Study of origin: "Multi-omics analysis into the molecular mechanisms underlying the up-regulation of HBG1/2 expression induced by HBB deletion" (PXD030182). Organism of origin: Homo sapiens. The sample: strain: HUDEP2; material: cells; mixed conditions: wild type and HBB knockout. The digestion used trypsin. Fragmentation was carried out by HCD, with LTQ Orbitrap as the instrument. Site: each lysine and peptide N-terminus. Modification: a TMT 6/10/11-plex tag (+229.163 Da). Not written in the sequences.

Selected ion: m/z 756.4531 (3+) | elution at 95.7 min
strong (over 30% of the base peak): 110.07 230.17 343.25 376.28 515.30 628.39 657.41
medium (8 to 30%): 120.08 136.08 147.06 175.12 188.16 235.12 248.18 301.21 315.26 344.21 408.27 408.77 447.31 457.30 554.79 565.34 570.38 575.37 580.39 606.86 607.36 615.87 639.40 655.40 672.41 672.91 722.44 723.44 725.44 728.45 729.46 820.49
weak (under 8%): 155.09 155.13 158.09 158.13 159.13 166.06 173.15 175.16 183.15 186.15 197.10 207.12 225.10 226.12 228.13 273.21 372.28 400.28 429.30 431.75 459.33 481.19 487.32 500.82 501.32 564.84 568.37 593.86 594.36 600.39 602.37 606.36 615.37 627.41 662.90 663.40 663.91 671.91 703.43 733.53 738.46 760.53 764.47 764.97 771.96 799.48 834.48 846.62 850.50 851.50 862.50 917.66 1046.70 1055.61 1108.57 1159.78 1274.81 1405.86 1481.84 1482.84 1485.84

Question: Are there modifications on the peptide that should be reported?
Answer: Modifications to report: none.

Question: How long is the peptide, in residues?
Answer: 14 residues in total.

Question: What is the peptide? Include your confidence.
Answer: AVDIPHMDIEALKK (99%)

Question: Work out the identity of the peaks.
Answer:
y1+ +K: 376.28
y2+ +K: 733.53
y3+ +L: 846.62
y4+ +A: 917.66
y4++: 459.33
y5+ +E: 1046.70
y6+ +I: 1159.78
y6++: 580.39
y7+ +D: 1274.81
y8+ +M: 1405.86
y8++: 703.43
y9++ +H: 771.96
y10++ +P: 820.49
b1+ +A: 301.21
b2+ +V: 400.28
b3+ +D: 515.30
b4+ +I: 628.39
b5+ +P: 725.44
b6+ +H: 862.50
b6++: 431.75
b8+ +MD: 1108.57
b8++: 554.79
a1+: 273.21
a2+: 372.28
a4+: 600.39
internal PHMD: 481.19
H immonium: 110.07
intact tag: 230.17

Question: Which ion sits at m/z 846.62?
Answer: The identity of the m/z 846.62 peak is y3+: the last 3 residues (LKK), charge 1+.

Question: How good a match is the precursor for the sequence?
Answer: The calculated m/z comes out at 756.4515, for an error of +2.1 ppm.

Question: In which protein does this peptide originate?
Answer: Large ribosomal subunit protein uL1 (RPL10A, P62906), residues 79 to 92.

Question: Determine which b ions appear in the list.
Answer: b1, b2, b3, b4, b5, b6 and b8.